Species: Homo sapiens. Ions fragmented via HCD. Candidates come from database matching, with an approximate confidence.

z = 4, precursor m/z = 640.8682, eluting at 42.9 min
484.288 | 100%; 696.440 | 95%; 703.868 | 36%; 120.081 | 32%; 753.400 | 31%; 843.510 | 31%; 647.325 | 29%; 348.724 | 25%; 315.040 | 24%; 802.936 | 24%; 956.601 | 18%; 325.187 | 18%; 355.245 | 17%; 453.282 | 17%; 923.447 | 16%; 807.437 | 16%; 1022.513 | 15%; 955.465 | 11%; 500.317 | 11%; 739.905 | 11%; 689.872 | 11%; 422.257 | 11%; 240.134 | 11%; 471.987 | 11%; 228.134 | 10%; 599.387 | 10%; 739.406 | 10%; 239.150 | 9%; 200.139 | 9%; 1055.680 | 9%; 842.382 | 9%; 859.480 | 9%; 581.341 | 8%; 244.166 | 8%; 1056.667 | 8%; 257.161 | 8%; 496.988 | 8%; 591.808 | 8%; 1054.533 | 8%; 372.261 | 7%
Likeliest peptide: RVVEPPEKDDQLVVLFPVQKPK (prob. 99%)
Modifications: none
Monoisotopic mass: 2559.4425 Da
Backbone bonds with an ion: 14 of 21
Protein's organism: Homo sapiens
Stretches of unproven order: R1-V3, P6-E7, K8-Q11, P21-K22
Peak assignments:
244.166: y2
372.261: y3
500.317: y4
599.387: y5
696.440: y6
348.724: y6++
843.510: y7
422.257: y7++
956.601: y8
355.245: b3
484.288: b4
581.341: b5
807.437: b7
647.325: b11++
703.868: b12++
753.400: b13++
802.936: b14++
859.480: b15++
239.150: b2-NH3
120.081: b2-NH3++
200.139: internal VQ-CO
228.134: internal VQ
257.161: internal QK
325.187: internal PVQ
453.282: internal PVQK